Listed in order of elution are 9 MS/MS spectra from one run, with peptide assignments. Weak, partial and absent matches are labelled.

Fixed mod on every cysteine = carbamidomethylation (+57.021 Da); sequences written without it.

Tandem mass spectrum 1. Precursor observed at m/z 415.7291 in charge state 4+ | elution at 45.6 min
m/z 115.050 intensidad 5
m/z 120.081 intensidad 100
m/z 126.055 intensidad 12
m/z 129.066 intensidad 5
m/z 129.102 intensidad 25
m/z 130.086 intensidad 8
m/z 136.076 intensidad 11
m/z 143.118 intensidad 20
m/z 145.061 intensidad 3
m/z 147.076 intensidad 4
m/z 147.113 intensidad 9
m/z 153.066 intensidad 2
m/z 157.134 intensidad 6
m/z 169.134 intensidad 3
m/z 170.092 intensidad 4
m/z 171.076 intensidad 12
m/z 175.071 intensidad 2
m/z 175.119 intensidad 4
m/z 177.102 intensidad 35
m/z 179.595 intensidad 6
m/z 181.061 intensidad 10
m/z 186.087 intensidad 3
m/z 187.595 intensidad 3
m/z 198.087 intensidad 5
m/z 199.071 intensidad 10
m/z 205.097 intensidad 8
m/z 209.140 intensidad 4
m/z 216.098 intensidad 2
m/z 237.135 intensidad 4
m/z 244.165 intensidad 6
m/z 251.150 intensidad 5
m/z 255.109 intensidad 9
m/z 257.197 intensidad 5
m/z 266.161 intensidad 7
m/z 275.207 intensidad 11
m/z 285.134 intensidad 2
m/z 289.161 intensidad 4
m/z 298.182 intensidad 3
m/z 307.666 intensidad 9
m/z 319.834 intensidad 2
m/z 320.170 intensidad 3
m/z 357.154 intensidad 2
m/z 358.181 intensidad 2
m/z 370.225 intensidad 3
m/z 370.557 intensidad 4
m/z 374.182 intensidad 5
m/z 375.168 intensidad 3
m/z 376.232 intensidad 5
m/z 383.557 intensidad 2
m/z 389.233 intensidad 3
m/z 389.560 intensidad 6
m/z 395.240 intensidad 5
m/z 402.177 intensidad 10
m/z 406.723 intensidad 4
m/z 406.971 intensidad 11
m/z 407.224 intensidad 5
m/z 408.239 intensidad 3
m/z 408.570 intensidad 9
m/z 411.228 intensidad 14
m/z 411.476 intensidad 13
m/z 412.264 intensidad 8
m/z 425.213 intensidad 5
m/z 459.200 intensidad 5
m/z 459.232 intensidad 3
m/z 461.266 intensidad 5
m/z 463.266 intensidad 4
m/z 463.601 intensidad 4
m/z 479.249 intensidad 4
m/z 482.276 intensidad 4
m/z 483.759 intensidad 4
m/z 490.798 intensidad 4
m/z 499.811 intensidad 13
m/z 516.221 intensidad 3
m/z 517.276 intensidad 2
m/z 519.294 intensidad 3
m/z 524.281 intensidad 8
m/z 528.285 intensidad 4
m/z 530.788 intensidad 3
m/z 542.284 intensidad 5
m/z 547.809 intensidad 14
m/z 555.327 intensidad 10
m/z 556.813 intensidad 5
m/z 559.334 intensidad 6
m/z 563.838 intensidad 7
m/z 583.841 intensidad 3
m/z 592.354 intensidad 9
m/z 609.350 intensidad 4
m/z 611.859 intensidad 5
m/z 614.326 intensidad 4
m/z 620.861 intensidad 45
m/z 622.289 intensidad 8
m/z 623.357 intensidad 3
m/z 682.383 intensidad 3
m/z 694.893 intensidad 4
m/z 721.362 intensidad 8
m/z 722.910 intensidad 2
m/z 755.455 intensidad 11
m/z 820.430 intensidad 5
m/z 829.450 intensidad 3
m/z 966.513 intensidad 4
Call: QSGFGGQTK[Methyl]PVFHKK (highly likely, 85%)
Formula: C76H118N22O20; Intensity explained: 60%; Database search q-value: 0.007; Taxon: Nematostella vectensis; Measured neutral mass: 1658.887 Da; Residues the ladder does not order: Q1-S2, T8-K9, P10-V11
Marked peaks:
115.050,internal GG
120.081,imm. F
129.102,y1-H2O
130.086,y1-NH3
145.061,internal SG
147.113,y1
177.102,internal GF-CO
186.087,internal GQ
198.087,b2-H2O
199.071,b2-NH3
205.097,internal GF
216.098,b2
244.165,internal TK[Methyl]
255.109,b3-H2O
257.197,y2-H2O
266.161,internal HK
275.207,y2
285.134,internal FH
376.232,y9+++
395.240,y10+++
402.177,b4-H2O
411.228,precursor-H2O++++
411.476,precursor-NH3++++
412.264,y3
459.200,b5-H2O
463.266,y12+++
463.601,y12+++ M+1
482.276,y13+++
490.798,y8-H2O++
499.811,y8++
516.221,b6-H2O
542.284,b11-H2O++
555.327,y9-NH3++
559.334,y4
563.838,y9++
583.841,y10-NH3++
592.354,y10++
609.350,internal PVFHK
611.859,y11-H2O++
620.861,y11++
722.910,y13++
755.455,y6

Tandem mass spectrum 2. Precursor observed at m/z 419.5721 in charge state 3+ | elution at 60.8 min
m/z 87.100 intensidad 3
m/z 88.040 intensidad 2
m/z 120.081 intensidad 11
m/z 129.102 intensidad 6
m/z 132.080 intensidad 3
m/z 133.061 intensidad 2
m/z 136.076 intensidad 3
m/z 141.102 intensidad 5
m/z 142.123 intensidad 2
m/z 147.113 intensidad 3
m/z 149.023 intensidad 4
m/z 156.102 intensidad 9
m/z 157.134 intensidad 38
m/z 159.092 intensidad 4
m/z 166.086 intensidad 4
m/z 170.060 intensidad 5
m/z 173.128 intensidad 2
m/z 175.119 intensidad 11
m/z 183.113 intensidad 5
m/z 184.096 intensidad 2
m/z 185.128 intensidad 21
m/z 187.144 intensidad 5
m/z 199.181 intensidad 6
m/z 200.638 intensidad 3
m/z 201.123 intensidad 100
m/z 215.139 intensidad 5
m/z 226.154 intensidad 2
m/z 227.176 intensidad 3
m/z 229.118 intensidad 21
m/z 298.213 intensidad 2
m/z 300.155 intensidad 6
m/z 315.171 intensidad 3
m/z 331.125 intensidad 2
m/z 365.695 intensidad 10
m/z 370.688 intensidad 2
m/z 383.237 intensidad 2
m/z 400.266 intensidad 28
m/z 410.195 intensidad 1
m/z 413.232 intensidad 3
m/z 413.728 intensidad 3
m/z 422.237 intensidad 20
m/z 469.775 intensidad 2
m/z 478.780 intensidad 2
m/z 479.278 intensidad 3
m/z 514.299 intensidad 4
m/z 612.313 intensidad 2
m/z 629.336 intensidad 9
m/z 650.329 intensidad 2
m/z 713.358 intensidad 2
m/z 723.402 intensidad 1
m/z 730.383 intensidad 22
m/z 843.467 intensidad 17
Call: DIAILTNDPKR picked at isotope +1 (almost certain, 99%)
Formula: C54H94N16O18; Intensity explained: 82%; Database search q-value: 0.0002; Taxon: Nematostella vectensis; Measured neutral mass: 1255.694 Da (M+1 peak); Residues the ladder does not order: D1-I2, N7-D8, P9-K10
Marked peaks:
88.040,a1
157.134,internal IA-CO
175.119,y1
185.128,internal IA
187.144,internal LT-CO
199.181,internal IL-CO
200.638,y3++
201.123,a2
215.139,internal LT
226.154,internal PK
227.176,internal IL
229.118,b2
298.213,internal IAI
300.155,b3
315.171,y5++
331.125,internal TND
365.695,y6++
383.237,y3-NH3
400.266,y3
413.728,y7-NH3++
422.237,y7++
469.775,y8-H2O++
478.780,y8++
479.278,y8++ M+1
514.299,y9++
612.313,y5-NH3
629.336,y5
713.358,y6-NH3
723.402,b7-H2O
730.383,y6
843.467,y7

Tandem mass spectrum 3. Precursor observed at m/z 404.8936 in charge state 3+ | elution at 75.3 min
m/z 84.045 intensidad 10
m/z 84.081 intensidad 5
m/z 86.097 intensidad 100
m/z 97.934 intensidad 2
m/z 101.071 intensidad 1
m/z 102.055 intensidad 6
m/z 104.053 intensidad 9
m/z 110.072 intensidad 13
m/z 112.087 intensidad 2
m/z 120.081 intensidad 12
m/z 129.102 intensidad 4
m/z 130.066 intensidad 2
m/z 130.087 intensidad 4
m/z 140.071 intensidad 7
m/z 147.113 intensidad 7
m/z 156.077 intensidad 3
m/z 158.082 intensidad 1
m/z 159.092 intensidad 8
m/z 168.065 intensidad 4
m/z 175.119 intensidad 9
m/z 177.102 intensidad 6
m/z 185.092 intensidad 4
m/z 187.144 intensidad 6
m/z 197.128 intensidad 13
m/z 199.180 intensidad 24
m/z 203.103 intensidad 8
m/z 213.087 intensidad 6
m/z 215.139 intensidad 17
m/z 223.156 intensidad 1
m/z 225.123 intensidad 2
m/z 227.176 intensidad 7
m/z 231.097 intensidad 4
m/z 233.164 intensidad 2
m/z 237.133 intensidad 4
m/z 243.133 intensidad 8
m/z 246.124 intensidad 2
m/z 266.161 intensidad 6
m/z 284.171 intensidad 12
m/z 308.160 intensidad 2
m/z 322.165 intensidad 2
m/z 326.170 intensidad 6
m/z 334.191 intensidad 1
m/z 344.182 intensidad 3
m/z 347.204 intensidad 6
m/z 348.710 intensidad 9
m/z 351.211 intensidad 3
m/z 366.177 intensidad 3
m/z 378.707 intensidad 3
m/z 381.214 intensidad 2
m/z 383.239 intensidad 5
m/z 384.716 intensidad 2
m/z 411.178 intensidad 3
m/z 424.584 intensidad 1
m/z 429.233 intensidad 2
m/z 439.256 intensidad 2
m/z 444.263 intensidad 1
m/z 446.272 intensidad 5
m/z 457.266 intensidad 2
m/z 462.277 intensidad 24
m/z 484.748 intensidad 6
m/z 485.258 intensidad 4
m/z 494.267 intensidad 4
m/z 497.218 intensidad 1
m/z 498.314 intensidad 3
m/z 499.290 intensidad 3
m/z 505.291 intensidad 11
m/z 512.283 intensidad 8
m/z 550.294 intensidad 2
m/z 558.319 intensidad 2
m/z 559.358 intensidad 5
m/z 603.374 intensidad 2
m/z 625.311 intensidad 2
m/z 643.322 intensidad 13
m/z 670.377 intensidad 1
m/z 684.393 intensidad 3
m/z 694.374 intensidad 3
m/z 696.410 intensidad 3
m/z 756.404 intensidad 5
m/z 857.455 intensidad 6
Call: ELSWHLVATR picked at isotope +1 (more likely than not, 65%)
Measured neutral mass: 1211.659 Da (M+1 peak)
Marked peaks:
84.045,imm. E-H2O
86.097,imm. L/I
102.055,a1
110.072,imm. H
112.087,imm. R-NH3
159.092,imm. W
175.119,y1
215.139,a2
225.123,b2-H2O
243.133,b2
347.204,y3
348.710,y6++
411.178,internal SWH
446.272,y4
559.358,y5
696.410,y6

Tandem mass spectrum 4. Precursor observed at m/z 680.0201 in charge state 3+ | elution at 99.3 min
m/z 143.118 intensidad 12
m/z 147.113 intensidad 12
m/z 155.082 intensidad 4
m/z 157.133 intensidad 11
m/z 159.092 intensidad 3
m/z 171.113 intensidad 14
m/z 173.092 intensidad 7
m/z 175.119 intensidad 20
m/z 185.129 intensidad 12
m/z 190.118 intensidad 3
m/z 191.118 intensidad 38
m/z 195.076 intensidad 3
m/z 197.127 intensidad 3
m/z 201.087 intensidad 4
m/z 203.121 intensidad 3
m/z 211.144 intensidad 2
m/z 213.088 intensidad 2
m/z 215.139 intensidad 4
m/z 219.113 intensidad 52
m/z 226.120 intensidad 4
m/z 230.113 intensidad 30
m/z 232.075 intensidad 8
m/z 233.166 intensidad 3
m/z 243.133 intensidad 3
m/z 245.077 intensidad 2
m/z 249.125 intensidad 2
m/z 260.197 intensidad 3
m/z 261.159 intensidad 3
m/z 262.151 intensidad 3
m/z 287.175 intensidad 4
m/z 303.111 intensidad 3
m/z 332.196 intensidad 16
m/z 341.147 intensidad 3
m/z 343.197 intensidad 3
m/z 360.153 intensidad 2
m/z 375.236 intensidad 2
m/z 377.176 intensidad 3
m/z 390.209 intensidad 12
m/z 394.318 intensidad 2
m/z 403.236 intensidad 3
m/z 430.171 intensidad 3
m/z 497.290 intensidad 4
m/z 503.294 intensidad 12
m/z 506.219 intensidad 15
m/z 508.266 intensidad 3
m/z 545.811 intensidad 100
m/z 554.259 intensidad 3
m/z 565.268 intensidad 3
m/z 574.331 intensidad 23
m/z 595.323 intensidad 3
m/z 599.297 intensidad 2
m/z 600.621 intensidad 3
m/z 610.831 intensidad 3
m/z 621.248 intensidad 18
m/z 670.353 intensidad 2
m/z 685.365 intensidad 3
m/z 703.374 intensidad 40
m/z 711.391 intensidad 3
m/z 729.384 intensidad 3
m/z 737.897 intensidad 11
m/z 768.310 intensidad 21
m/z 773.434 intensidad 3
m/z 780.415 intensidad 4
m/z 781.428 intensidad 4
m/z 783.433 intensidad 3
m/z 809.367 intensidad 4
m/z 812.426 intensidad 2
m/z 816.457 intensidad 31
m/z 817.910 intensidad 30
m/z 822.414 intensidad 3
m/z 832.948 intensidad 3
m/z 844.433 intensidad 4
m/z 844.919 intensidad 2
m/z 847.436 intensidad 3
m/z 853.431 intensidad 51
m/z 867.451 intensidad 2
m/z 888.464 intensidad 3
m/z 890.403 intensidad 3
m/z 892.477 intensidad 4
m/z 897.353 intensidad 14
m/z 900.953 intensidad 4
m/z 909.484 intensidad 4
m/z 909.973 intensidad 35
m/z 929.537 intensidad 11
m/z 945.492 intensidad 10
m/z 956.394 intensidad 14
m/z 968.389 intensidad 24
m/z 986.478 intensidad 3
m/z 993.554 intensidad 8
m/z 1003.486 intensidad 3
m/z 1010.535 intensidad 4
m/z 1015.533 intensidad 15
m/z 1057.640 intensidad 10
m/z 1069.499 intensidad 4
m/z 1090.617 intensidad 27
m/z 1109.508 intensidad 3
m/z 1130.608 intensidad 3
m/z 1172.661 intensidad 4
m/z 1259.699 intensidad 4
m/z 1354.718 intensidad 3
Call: FALACNTSDKIIEAIQSR picked at isotope +1 (almost certain, 99%)
Formula: C87H145N25O29S; Intensity explained: 49%; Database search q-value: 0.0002; Taxon: Nematostella vectensis; Measured neutral mass: 2037.038 Da (M+1 peak); Residues the ladder does not order: N6-T7
Marked peaks:
157.133,internal AL-CO
173.092,internal EA-CO
175.119,y1
185.129,internal AL
191.118,a2
201.087,internal EA
215.139,internal IE-CO
219.113,b2
232.075,internal AC
243.133,internal IE
262.151,y2
332.196,b3
390.209,y3
403.236,b4
503.294,y4
574.331,y5
685.365,y6-H2O
703.374,y6
729.384,y13-NH3++
737.897,y13++
816.457,y7
817.910,y14++
844.433,y15-H2O++
844.919,y15-NH3++
853.431,y15++
909.973,y16++
929.537,y8
945.492,y17++
1057.640,y9
1172.661,y10
1259.699,y11

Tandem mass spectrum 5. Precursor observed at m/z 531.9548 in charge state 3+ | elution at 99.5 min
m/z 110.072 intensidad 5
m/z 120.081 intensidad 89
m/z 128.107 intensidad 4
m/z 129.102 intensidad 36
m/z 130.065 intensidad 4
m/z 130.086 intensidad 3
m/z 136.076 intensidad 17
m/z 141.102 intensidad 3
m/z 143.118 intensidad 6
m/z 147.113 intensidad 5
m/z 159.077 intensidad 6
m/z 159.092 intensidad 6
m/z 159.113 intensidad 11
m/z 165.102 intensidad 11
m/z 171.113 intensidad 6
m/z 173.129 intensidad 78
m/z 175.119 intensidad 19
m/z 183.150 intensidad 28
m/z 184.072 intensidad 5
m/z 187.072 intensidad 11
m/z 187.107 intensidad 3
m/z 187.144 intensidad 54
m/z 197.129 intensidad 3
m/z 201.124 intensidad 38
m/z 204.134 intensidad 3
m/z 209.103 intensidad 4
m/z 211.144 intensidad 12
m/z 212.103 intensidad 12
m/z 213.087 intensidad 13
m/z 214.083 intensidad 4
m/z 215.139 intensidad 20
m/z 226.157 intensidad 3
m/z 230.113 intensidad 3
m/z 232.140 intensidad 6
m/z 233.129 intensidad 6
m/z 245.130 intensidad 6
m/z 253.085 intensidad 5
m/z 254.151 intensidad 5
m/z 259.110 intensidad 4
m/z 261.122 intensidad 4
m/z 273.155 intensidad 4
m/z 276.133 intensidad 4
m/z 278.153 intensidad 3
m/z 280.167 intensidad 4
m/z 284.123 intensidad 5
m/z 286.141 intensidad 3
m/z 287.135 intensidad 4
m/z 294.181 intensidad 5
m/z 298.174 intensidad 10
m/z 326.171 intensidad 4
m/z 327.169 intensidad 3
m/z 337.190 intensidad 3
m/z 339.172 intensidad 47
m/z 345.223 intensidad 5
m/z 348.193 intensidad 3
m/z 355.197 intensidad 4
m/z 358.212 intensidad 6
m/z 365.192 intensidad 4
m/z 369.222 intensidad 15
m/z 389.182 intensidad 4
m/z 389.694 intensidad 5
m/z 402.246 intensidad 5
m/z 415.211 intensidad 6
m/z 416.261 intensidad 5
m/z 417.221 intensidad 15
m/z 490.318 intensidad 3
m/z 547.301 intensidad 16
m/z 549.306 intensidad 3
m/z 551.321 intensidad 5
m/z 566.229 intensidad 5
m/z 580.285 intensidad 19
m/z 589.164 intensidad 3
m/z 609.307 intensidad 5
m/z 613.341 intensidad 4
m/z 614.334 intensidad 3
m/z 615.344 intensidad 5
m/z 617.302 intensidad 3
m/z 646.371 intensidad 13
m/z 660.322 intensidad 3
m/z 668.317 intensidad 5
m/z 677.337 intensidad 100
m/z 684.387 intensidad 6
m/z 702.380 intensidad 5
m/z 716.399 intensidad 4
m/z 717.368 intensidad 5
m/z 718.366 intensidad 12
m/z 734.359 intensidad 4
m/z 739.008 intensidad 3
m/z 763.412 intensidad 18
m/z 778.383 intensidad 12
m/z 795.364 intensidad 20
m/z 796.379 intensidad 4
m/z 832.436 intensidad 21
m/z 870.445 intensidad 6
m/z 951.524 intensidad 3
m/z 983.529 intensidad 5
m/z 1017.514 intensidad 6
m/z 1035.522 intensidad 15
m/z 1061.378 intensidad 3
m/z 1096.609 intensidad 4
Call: TVFPISGLTPYQNR picked at isotope +1 (almost certain, 99%)
Formula: C73H113N19O21; Intensity explained: 59%; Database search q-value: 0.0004; Taxon: Nematostella vectensis; Measured neutral mass: 1592.843 Da (M+1 peak); Residues the ladder does not order: T1-V2, P4-I5, S6-G7, Q12-N13
Marked peaks:
120.081,imm. F
136.076,imm. Y
143.118,internal GL-CO
171.113,internal GL
173.129,a2
175.119,y1
183.150,internal PI-CO
187.144,internal LT-CO
197.129,internal LT-H2O
201.124,b2
211.144,internal PI
215.139,internal LT
233.129,internal PY-CO
245.130,internal FP
261.122,internal PY
280.167,internal PIS-H2O
298.174,internal PIS
339.172,y5++
348.193,b3
355.197,internal PISG
358.212,internal FPI
389.182,internal PYQ
389.694,y6++
417.221,y3
580.285,y4
614.334,y11-H2O++
677.337,y5
702.380,b7
778.383,y6
1017.514,y9-H2O
1035.522,y9

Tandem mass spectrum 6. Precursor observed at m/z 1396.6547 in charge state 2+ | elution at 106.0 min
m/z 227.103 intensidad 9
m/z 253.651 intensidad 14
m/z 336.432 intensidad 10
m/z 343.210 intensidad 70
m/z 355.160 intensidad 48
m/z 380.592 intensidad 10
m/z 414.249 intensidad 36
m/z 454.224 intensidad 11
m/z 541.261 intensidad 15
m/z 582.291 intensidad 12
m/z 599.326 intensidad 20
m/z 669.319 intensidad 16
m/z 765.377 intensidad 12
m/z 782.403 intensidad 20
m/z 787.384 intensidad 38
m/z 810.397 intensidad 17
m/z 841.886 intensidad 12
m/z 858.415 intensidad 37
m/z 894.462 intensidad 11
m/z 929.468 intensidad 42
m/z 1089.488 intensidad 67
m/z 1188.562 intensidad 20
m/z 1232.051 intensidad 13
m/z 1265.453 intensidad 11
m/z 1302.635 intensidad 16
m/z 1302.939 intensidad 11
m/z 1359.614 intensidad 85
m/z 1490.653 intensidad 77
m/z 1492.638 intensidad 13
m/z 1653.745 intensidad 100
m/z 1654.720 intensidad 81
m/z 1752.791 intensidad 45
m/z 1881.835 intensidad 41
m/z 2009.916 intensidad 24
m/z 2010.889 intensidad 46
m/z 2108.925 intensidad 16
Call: AGISPEQVQEVYMGNVCAAGMGQAPAR picked at isotope +1 (almost certain, 98%)
Formula: C116H187N35O39S3; Intensity explained: 74%; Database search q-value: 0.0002; Taxon: Nematostella vectensis; Measured neutral mass: 2791.295 Da (M+1 peak); Residues the ladder does not order: A1-S4, P5-Q7, G14-N15, G20-M21, G22-Q23, P25-R27
Marked peaks:
227.103,internal PE
343.210,y3
355.160,internal PEQ
414.249,y4
582.291,y6-NH3
599.326,y6
765.377,b8-NH3
782.403,b8
787.384,y8
858.415,y9
929.468,y10
1089.488,y11
1188.562,y12
1232.051,y23++
1359.614,y14
1490.653,y15
1653.745,y16
1752.791,y17
1881.835,y18
2009.916,y19
2108.925,y20

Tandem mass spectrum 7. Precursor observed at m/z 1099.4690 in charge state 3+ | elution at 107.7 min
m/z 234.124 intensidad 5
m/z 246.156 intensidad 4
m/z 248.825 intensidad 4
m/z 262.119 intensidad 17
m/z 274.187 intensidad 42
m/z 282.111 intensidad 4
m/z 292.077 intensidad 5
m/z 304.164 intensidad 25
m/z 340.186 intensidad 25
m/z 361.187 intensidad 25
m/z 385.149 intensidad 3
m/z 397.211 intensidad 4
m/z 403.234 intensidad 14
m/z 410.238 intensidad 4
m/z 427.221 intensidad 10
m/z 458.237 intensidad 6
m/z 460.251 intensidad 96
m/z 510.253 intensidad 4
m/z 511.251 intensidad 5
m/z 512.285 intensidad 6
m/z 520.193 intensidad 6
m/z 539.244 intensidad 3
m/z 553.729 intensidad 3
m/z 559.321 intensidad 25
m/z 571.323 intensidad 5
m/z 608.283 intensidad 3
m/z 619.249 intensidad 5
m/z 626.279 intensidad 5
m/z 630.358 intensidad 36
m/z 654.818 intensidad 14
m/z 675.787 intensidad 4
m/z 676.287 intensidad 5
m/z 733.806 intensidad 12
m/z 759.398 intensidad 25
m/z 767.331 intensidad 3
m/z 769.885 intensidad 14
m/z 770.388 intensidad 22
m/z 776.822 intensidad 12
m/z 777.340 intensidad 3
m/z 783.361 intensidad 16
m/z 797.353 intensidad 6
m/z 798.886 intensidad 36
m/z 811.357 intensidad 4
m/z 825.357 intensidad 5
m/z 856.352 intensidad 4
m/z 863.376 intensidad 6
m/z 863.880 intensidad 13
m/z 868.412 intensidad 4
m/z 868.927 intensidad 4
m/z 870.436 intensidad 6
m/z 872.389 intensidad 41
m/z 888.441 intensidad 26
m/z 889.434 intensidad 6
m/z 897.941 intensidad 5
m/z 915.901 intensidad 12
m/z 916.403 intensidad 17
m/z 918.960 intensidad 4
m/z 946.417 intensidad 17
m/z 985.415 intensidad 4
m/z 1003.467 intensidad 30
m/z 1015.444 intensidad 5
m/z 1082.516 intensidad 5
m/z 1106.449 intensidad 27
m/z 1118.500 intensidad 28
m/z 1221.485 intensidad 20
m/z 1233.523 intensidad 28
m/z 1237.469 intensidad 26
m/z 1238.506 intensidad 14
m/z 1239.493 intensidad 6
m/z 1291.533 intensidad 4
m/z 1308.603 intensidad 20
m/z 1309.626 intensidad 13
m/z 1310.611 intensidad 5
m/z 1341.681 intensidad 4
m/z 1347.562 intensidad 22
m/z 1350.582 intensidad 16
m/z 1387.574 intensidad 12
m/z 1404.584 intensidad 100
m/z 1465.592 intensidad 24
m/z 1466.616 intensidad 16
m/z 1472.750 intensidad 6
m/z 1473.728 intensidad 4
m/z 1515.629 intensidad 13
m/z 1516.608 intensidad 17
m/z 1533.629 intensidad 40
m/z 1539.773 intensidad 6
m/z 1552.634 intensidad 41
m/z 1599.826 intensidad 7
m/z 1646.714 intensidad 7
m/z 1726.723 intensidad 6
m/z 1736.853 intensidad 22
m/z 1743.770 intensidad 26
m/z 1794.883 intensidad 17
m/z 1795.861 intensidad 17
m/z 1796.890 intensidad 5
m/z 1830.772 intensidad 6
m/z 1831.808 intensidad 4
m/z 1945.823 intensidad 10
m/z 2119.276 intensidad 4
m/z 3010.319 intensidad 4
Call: FPHQCIYCMLDSPLEGNDDDEEAVGEVR picked at isotope +1 (almost certain, 99%)
Formula: C138H207N37O51S3; Intensity explained: 66%; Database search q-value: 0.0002; Taxon: Nematostella vectensis; Measured neutral mass: 3295.385 Da (M+1 peak); Residues the ladder does not order: F1-Q4, C5-I6, V27-R28
Marked peaks:
274.187,y2
292.077,internal CM
340.186,internal PLE
397.211,internal PLEG
403.234,y3
427.221,internal SPLE
460.251,y4
510.253,b4
511.251,internal PLEGN
520.193,internal CMLD
553.729,b8++
559.321,y5
619.249,b9++
626.279,internal PLEGND
630.358,y6
675.787,b10++
676.287,b10++ M+1
759.398,y7
776.822,b12++
783.361,b6
825.357,b13++
863.376,y16-H2O++
863.880,y16-NH3++
870.436,y8-H2O
872.389,y16++
888.441,y8
915.901,y17++
916.403,y17++ M+1
946.417,b7
1003.467,y9
1106.449,b8
1118.500,y10
1233.523,y11
1347.562,y12
1350.582,b10
1387.574,y13-NH3
1404.584,y13
1465.592,b11
1515.629,y14-H2O
1516.608,y14-NH3
1533.629,y14
1552.634,b12
1646.714,y15
1726.723,y16-NH3
1743.770,y16
1830.772,y17
1945.823,y18

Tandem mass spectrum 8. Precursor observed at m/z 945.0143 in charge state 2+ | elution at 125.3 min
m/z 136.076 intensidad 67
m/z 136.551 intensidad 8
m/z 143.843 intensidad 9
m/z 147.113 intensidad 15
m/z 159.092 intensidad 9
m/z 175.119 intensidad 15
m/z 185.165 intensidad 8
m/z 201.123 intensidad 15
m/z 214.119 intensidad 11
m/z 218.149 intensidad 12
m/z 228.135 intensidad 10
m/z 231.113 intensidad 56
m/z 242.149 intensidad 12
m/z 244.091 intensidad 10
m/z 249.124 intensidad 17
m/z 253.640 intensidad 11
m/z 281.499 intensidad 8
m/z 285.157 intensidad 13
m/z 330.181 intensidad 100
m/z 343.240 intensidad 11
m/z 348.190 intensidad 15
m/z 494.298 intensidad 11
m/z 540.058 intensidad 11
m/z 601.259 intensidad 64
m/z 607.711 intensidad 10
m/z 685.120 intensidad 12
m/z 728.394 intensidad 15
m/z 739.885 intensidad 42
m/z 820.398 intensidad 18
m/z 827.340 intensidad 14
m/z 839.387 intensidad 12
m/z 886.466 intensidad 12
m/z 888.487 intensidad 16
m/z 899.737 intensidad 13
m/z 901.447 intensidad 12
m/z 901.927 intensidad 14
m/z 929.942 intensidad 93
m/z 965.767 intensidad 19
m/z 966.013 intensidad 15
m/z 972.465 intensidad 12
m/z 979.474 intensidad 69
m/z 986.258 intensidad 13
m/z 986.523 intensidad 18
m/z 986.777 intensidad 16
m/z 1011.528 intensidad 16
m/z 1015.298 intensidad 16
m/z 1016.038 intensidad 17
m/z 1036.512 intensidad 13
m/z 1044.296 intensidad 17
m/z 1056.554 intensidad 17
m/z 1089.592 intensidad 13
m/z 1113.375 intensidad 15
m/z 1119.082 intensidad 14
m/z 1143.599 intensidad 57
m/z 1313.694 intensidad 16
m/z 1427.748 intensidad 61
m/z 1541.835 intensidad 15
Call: FTVLGGGISGLSAAYYLAK picked at isotope +1 (almost certain, 99%)
Formula: C89H138N20O25; Intensity explained: 42%; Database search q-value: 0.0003; Taxon: Nematostella vectensis; Measured neutral mass: 1888.014 Da (M+1 peak); Residues the ladder does not order: F1-T2, G7-I8, G10-L11, A14-Y15, Y16-L17
Marked peaks:
136.076,imm. Y
147.113,y1
201.123,y2-NH3
218.149,y2
228.135,internal LGG
231.113,b2-H2O
249.124,b2
285.157,internal LGGG
330.181,b3-H2O
348.190,b3
494.298,y4
728.394,y6
886.466,y8
1056.554,y10
1089.592,b12
1143.599,y11
1313.694,y13
1427.748,y15

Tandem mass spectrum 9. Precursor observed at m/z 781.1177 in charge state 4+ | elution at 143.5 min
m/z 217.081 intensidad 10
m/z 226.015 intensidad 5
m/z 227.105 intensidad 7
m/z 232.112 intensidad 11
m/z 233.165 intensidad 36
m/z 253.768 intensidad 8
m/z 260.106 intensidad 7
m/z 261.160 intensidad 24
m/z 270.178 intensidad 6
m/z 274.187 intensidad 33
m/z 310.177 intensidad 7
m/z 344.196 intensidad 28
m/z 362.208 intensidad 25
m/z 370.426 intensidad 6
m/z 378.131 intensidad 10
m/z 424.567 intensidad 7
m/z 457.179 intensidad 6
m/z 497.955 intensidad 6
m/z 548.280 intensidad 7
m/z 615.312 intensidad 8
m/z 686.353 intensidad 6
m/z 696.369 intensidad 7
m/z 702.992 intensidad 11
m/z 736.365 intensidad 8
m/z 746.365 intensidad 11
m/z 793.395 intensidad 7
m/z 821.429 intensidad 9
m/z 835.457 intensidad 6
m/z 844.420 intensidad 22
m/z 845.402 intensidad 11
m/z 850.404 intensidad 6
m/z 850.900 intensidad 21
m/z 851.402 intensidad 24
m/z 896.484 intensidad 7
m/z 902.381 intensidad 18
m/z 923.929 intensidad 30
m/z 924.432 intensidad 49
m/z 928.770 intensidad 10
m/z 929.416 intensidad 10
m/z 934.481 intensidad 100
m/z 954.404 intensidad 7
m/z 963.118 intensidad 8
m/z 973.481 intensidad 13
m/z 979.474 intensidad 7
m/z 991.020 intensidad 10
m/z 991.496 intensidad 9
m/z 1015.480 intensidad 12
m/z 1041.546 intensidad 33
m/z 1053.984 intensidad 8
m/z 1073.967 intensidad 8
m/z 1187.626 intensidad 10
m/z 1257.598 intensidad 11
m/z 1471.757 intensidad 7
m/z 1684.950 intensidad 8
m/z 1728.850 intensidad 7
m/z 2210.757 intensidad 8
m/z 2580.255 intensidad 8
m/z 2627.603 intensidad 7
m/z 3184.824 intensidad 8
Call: SEADKQWGLCVFDDVIEHFGTASFAYK picked at isotope +1 (highly likely, 90%)
Formula: C142H202N34O44S; Intensity explained: 28%; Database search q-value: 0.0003; Taxon: Nematostella vectensis; Measured neutral mass: 3120.442 Da (M+1 peak); Residues the ladder does not order: S1-E2, A3-L9, D13-I16, E17-H18, G20-T21, S23-A25, Y26-K27
Marked peaks:
217.081,b2
310.177,y2
615.312,y5
686.353,y6
844.420,y8
850.404,y15++
850.900,y15++ M+1
851.402,y15++ M+2
923.929,y16++
924.432,y16++ M+1
973.481,y17++
991.496,y9
1015.480,b9
1257.598,y11

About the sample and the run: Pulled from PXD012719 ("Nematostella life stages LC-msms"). Taxon: Nematostella vectensis. Proteins were subjected to digestion with trypsin. MS2 spectra: HCD, acquired on Q Exactive.